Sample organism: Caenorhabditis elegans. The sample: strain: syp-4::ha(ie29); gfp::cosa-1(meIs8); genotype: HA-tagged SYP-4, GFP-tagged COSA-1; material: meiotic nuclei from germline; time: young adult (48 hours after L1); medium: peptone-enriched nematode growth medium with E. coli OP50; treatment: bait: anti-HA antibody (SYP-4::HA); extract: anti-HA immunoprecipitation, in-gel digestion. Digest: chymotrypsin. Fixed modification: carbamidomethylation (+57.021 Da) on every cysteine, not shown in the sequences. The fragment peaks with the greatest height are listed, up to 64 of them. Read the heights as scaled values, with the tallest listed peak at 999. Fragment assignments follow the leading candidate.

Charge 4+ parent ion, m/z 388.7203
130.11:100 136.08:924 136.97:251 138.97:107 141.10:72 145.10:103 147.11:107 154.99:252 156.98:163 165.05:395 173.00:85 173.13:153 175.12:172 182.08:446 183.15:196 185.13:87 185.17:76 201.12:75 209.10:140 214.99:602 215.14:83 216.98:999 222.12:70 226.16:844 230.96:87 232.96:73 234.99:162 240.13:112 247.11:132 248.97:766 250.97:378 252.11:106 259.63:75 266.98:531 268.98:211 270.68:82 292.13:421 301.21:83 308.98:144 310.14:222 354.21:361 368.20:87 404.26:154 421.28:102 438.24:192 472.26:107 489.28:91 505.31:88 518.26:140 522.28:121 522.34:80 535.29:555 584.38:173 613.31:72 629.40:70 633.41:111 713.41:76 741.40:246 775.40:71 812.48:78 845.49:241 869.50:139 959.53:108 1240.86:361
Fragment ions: 175.12 (y1); 404.26 (y3); 633.41 (y5); 845.49 (y7); 959.53 (y8); 145.10 (a2)
Leading candidate: ATVIAHNPDTKKTR [0.90]
Calculated mass: 1550.8529 Da
Bond coverage: 5 of 13
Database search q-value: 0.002
Residues the ladder does not order: A1-H6, P8-D9, T10-K11, K12-T13